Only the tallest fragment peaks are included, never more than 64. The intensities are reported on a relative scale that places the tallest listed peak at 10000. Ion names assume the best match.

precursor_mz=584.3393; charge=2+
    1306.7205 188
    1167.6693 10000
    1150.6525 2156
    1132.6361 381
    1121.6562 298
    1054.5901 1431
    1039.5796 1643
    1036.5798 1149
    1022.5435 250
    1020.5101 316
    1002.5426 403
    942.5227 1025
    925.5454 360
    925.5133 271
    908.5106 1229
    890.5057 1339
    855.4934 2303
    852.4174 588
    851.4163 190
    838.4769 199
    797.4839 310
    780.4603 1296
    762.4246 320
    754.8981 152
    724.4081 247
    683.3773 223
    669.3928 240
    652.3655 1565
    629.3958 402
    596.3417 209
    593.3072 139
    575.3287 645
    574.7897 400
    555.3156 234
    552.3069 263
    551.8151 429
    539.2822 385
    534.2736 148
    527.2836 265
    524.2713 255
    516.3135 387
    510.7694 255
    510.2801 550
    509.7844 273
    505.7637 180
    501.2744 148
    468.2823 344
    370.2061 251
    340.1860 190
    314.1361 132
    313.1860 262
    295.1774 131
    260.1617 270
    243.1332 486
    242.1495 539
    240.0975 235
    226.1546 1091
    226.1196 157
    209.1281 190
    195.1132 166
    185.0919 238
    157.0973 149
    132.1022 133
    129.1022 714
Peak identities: y1 +L 132.10, y2 +Q 260.16, y4 +KQ 516.31, y5 +L 629.40, y7 +PE 855.49, y8 +S 942.52, y9 +P 1039.58, b2 +KP 226.15, b3 +S 313.19, b5 +PE 539.28, b6 +L 652.37, b7 +K 780.46, b8 +Q 908.51, b9 +Q 1036.58, y2-H2O 242.15, y2-NH3 243.13, y3-H2O 370.21, y7-NH3 838.48, y9-NH3 1022.54, b2-NH3 209.13, b3-H2O 295.18, b8-H2O 890.51, b9-H2O++ 509.78, b9-NH3++ 510.28, precursor-H2O++ 575.33, precursor 1167.67, internal-PS-CO 157.10, internal-PS 185.09, internal-SPE 314.14, internal-PEL 340.19, internal-PELK 468.28, internal-PSPEL 524.27, internal-PELKQ 596.34
Top candidate: KPSPELKQQL
Confidence in the match: almost certain, 99%
Calculated monoisotopic mass: 1166.6659 Da
Error: -1.6 ppm
Intensity explained: 71%
Backbone bonds with an ion: 8 of 9
From protein: Talin-1 (TLN1, Q9Y490)
Protein positions: 2260-2269
Protein's organism: Homo sapiens
Order not shown by the fragments: P4-E5

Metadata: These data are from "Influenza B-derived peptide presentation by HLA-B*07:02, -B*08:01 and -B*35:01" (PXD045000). Species sampled: Homo sapiens. Experimental condition: strain: C1R.B*07:02; material: B-lymphoblastoid cells; genotype: transfected with HLA-B*07:02; treatment: uninfected; extract: HLA class I peptides immunopurified with W6/32 antibody; fraction: pool 1. There was no protease digestion in this experiment. The instrument used was Q Exactive.